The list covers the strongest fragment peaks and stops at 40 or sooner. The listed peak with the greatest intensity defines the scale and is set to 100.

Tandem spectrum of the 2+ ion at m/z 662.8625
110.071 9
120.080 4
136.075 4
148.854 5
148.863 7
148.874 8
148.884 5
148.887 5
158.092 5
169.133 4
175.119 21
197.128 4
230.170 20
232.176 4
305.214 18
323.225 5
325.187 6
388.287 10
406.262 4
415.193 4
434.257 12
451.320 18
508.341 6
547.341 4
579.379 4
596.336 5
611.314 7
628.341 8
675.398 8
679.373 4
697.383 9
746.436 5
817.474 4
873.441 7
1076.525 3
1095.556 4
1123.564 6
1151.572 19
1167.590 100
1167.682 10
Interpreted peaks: 175.119 = y1 | 628.341 = y5 | 873.441 = y8 | 596.336 = b3 | 697.383 = b4 | 158.092 = y1-NH3 | 415.193 = y3-NH3 | 611.314 = y5-NH3 | 679.373 = b4-H2O | 120.080 = immonium F | 305.214 = cleaved tag
Candidate sequences:
1) (+304.21)-FGSTPVQER [confident]
Chemical formula: C52[13C]7H94N14[15N]2O18
Mass error: -0.2 ppm
Share of listed intensity explained: 24%
Cleavages seen: 4 of 8
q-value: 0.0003
Organism: Mus musculus
Neutral mass: 1323.710 Da
Probable co-eluting peptide: (+304.21)-ELQAAGK(+304.21) (2+), giving 451.320 = y1 | 508.341 = y2 | 547.341 = b2 | 579.379 = y3 | 675.398 = b3 | 746.436 = b4 | 817.474 = b5

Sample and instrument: The sample derives from Mus musculus. Sample details: material: chondrocytes; extract: total protein (unenriched); fraction: 04. Enzyme: trypsin. The mass spectrometer used for acquisition was Orbitrap Fusion Lumos.